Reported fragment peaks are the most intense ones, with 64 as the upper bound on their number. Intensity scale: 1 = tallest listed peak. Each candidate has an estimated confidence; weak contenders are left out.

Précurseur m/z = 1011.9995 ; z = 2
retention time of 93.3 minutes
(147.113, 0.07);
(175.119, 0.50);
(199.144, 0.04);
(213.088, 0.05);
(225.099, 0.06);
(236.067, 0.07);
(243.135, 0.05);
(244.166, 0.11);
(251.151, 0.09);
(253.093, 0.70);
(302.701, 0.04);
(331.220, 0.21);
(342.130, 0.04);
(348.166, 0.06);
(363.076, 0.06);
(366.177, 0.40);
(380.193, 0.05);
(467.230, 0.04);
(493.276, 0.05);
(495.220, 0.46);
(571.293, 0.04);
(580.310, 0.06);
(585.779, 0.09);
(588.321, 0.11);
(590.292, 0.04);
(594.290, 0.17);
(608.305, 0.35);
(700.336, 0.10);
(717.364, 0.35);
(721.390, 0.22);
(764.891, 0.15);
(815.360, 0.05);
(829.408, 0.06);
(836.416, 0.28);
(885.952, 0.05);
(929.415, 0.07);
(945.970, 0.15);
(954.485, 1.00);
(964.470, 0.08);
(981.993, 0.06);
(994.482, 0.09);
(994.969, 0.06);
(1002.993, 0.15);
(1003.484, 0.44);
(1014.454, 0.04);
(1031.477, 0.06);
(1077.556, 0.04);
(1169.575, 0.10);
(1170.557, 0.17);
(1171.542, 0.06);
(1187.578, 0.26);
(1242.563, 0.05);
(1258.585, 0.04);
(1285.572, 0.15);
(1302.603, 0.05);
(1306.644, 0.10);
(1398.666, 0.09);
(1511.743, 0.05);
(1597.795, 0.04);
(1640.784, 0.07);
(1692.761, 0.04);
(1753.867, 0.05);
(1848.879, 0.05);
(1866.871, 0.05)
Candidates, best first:
1. DHLELIDQLNDEQERR	0.99
Modified residues: none
Elemental formula: C83H135N27O32
Precursor mass error: +3.9 ppm
Backbone bonds with an ion: 13 of 15
Protein: Ribosome-binding protein 1 (tcc-1, Q9GRZ9)
Residues the ladder does not order: N10-D11, Q13-E14
Annotation: 175.119 y1, 225.099 a2, 243.135 LE internal, 251.151 HL internal, 253.093 b2, 331.220 y2, 348.166 b3-H2O, 366.177 b3, 380.193 HLE internal, 493.276 HLEL internal, 495.220 b4, 571.293 y4-NH3, 580.310 a5, 585.779 y9-NH3++, 588.321 y4, 590.292 b5-H2O, 594.290 y9++, 608.305 b5, 700.336 y5-NH3, 717.364 y5, 721.390 b6, 764.891 y12++, 815.360 y6-NH3, 829.408 y13++, 836.416 b7, 885.952 y14++, 929.415 y7-NH3, 945.970 y15-NH3++, 954.485 y15++, 964.470 b8, 1002.993 prec-H2O++, 1003.484 prec-NH3++, 1077.556 b9, 1169.575 y9-H2O, 1170.557 y9-NH3, 1187.578 y9, 1285.572 y10-NH3, 1302.603 y10, 1398.666 y11-NH3, 1511.743 y12-NH3, 1640.784 y13-NH3, 1692.761 b14, 1753.867 y14-NH3, 1848.879 b15

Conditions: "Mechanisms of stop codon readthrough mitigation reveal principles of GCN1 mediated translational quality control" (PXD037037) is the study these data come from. The study covers Caenorhabditis elegans and Homo sapiens. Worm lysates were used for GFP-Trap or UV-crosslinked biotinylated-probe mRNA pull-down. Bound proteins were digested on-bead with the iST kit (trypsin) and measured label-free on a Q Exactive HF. The peptides come from proteins digested with trypsin. Setup: Q Exactive HF, HCD.